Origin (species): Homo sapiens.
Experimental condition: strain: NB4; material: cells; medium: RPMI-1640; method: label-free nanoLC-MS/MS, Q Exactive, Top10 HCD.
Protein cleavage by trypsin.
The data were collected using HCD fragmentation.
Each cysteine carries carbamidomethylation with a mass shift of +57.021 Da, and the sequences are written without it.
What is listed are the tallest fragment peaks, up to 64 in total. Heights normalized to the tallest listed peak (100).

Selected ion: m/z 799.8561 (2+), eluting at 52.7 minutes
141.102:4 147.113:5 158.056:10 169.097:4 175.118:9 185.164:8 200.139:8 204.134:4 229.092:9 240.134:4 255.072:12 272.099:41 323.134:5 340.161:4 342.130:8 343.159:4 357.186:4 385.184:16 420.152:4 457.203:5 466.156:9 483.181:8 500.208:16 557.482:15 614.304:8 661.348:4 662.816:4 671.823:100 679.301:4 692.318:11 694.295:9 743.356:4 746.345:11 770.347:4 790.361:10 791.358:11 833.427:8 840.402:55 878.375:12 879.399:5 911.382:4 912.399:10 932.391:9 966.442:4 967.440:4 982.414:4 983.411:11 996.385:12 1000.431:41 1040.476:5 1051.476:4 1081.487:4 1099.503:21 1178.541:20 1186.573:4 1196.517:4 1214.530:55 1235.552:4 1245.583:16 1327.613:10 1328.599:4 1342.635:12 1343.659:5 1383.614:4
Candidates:
- [Carbamyl]-NNIDVCPECGHLK, 99%
Modifications: carbamylation on the N-terminus
Molecular formula: C64H103N21O23S2
Explained intensity: 46%
Source protein: Large ribosomal subunit protein bL32m (MRPL32, Q9BYC8)
Residues: 105-117
Order not shown by the fragments: C9-L12
Annotated peaks:
147.113 → y1
158.056 → b1
255.072 → b2-NH3
272.099 → b2
343.159 → NID internal
357.186 → a3
385.184 → b3
483.181 → b4-NH3
500.208 → b4
614.304 → y5
694.295 → PECGHL internal
743.356 → y6
840.402 → y7
982.414 → y8-H2O
983.411 → y8-NH3
1000.431 → y8
1081.487 → y9-H2O
1099.503 → y9
1196.517 → y10-H2O
1214.530 → y10
1327.613 → y11